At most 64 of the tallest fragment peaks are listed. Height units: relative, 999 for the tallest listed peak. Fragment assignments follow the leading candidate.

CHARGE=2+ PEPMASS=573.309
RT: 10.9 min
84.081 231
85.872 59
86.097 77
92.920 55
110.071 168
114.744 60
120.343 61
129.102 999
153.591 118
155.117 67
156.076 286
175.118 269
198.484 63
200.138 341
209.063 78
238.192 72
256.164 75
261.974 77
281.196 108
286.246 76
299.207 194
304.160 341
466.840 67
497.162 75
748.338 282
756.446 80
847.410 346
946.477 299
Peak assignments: imm(K-NH3) at 84.081 | y_1 at 175.118 | b_2 at 200.138 | b_3-H2O at 281.196 | b_3 at 299.207 | y_2 at 304.160 | y_6 at 748.338 | y_7 at 847.410 | y_8 at 946.477
Call: AKVVVETDER (0.99)
Molecular formula: C48H84N14O18 | Theoretical neutral mass: 1144.6088 Da | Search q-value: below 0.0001 | Protein's organism: Nitrospira moscoviensis | Measured neutral mass: 1144.603 Da

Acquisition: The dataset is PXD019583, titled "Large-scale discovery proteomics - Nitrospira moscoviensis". The sample material stems from Nitrospira moscoviensis. Conditions of this sample: run type: fraction series; strain: M-1; genome: NZ_CP011801.1; material: cells; medium: NOB mineral salts medium with nitrite; setting: membrane bioreactor, steady state; extract: soluble protein fraction, high pH reversed-phase fractionated; fraction: high pH fraction 8. The peptides result from digestion with trypsin. The mass spectrometer used for acquisition was Q Exactive.